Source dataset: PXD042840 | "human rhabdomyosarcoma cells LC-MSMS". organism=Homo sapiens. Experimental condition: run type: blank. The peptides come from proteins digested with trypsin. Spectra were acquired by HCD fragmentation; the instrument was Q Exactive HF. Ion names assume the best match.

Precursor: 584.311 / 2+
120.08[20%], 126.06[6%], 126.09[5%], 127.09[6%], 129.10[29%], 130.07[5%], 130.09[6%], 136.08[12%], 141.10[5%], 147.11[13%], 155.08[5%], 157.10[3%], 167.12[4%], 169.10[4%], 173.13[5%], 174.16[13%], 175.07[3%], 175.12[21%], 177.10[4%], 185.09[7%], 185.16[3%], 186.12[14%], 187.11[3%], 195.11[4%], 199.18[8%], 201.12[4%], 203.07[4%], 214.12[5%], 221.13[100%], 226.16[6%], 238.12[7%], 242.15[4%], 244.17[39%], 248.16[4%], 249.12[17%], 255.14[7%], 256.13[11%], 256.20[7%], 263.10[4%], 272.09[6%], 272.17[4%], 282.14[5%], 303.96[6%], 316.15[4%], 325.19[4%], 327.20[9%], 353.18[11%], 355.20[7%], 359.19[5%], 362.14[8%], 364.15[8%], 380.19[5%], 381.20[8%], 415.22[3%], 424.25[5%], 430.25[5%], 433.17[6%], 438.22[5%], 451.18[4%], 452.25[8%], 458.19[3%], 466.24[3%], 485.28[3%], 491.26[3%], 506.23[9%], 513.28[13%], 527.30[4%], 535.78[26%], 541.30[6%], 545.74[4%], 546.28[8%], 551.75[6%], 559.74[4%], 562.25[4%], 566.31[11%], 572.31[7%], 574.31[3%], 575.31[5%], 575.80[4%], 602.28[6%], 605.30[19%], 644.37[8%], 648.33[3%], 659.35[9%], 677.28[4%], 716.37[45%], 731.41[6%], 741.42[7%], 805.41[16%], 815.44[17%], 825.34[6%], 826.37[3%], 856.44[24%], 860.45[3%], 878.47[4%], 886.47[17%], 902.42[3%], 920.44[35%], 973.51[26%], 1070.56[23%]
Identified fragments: y8 716.37; y12++ 535.78; y11 973.51; y12 1070.56; y1 175.12; y9 815.44; y10 886.47; b4 353.18; int. PSA 256.13; y7 659.35; b5 452.25; int. PSA-H2O 238.12; y2-NH3 255.14; y6 572.31; int. PSAV 355.20; b3 282.14; int. AAA 214.12; a5 424.25; b2-H2O 177.10; y2 272.17; b2 195.11; a2 167.12; a4 325.19; p-NH3++ 575.80; y5 485.28; b6-H2O 491.26
Top hit: PPSAVGSSAAAPR [99%]
Mods: none; Formula: C49H82N16O17; Theoretical neutral mass: 1166.6044 Da; Intensity explained: 30%; Bond coverage: 10 of 12; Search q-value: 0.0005; Termini: one end was not made by the enzyme